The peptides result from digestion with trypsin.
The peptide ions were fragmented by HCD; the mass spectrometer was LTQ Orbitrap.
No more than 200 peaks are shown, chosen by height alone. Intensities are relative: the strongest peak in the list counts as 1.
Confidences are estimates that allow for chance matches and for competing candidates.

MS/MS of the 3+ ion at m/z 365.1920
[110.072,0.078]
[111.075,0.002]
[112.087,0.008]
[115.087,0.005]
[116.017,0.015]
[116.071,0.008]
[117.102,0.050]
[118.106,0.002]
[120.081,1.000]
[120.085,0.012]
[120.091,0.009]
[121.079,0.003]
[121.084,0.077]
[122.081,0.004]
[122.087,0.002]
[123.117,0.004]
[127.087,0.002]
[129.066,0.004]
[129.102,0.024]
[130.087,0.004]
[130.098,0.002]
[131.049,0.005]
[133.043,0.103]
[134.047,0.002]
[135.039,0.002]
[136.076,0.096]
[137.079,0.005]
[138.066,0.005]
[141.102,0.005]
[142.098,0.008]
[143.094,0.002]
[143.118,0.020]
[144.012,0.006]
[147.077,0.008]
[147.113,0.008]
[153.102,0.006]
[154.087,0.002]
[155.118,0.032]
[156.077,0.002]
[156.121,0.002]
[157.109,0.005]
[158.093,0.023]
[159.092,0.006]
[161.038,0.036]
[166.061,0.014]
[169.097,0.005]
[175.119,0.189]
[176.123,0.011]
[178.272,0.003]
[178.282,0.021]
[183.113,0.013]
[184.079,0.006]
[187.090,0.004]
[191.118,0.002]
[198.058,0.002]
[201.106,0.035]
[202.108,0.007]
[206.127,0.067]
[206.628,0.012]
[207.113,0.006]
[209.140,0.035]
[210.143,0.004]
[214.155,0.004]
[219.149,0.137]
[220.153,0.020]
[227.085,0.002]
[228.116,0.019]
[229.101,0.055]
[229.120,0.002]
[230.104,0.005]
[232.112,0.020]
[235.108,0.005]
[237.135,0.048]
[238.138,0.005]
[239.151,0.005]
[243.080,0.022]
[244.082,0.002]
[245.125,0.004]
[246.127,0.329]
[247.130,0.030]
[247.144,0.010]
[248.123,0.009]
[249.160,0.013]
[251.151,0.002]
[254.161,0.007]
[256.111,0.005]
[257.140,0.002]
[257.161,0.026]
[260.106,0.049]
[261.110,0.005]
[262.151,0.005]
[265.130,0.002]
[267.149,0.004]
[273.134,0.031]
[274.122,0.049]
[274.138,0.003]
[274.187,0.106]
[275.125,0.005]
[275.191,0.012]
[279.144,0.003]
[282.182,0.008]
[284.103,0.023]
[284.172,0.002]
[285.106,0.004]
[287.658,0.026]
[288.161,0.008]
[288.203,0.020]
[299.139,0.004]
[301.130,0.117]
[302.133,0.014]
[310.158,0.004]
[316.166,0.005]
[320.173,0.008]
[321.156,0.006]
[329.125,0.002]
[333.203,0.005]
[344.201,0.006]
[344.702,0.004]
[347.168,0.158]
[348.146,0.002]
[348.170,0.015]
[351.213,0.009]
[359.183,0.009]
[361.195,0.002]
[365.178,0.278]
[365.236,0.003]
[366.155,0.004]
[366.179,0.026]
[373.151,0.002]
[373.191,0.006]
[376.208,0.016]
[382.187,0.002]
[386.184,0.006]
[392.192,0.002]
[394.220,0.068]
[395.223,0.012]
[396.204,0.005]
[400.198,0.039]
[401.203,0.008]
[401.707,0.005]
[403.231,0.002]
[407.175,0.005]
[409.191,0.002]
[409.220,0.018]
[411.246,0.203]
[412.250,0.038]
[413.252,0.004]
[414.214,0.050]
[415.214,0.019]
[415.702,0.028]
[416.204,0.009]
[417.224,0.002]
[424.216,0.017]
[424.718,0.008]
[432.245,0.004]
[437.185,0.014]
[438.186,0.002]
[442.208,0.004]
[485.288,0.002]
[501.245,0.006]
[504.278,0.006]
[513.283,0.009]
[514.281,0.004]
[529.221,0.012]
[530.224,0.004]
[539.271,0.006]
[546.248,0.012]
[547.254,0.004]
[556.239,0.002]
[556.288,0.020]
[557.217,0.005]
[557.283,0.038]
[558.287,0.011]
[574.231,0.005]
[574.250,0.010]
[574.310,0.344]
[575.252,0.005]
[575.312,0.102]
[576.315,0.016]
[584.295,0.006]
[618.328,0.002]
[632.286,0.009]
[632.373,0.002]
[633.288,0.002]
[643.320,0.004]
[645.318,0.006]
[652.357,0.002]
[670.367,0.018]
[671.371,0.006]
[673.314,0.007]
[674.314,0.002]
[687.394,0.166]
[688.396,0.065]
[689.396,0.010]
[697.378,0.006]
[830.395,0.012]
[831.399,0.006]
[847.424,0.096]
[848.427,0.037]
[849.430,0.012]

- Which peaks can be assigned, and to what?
  - y1+ +R, 175.119
- y2+ +V, 274.187
- y3+ +H, 411.246
- y3++, 206.127
- y4+ +Y, 574.310
- y4++, 287.658
- y5+ +L, 687.394
- y5++, 344.201
- y6+ +C(cam), 847.424
- y6++, 424.216
- b2+ +FV, 247.144
- b3+ +C(cam), 407.175
- y1-H2O+, 157.109
- y1-NH3+, 158.093
- y2-NH3+, 257.161
- y3-NH3+, 394.220
- y4-NH3+, 557.283
- y4-NH3++, 279.144
- y5-NH3+, 670.367
- y6-NH3+, 830.395
- y6-NH3++, 415.702
- a2+, 219.149
- HV-CO internal, 209.140
- VC(cam)-CO internal, 232.112
- HV internal, 237.135
- C(cam)L-CO internal, 246.127
- VC(cam) internal, 260.106
- YH-CO internal, 273.134
- C(cam)L internal, 274.122
- YH internal, 301.130
- VC(cam)L internal, 373.191
- YHV internal, 400.198
- LYH internal, 414.214
- C(cam)LY internal, 437.185
- LYHV internal, 513.283
- imm. H, 110.072
- imm. R-NH3, 112.087
- imm. F, 120.081
- imm. C(cam), 133.043
- imm. Y, 136.076
- imm. H iso1, 111.075
- imm. C(cam) iso1, 134.047
- imm. Y iso1, 137.079
- y1+ iso1, 176.123
- y3++ iso1, 206.628
- HV-CO internal iso1, 210.143
- a2+ iso1, 220.153
- HV internal iso1, 238.138
- C(cam)L-CO internal iso1, 247.130
- VC(cam) internal iso1, 261.110
- YH-CO internal iso1, 274.138
- C(cam)L internal iso1, 275.125
- y2+ iso1, 275.191
- y4++ iso1, 288.161
- YH internal iso1, 302.133
- y5++ iso1, 344.702
- y3-NH3+ iso1, 395.223
- YHV internal iso1, 401.203
- y3+ iso1, 412.250
- y3+ iso2, 413.252
- LYH internal iso1, 415.214
- y6-NH3++ iso1, 416.204
- y6++ iso1, 424.718
- C(cam)LY internal iso1, 438.186
- y4-NH3+ iso1, 558.287
- y4+ iso1, 575.312
- y4+ iso2, 576.315
- y5-NH3+ iso1, 671.371
- y5+ iso1, 688.396
- y5+ iso2, 689.396
- y6-NH3+ iso1, 831.399
- y6+ iso1, 848.427
- y6+ iso2, 849.430

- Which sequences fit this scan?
  FVC(cam)LYHVR [99%]

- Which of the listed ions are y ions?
  y1, y2, y3, y4, y5 and y6.